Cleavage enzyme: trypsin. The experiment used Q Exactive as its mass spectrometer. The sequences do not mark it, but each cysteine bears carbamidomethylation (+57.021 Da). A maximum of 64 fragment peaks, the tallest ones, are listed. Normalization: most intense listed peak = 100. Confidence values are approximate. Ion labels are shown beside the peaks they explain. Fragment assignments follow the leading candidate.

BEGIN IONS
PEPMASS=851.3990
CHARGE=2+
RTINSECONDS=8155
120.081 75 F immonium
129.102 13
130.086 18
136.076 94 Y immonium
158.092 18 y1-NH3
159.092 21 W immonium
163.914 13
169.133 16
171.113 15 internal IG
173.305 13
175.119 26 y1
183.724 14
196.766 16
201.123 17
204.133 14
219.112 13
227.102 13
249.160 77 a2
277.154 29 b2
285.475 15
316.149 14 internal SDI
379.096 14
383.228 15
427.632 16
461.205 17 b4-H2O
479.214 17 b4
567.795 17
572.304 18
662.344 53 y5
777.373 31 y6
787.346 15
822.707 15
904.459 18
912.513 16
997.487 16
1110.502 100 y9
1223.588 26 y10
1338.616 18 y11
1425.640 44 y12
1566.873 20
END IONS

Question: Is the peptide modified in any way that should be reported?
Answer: Nope.

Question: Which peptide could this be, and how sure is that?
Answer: LYSDIGFEDGWLMR
Confidence in the match: near certain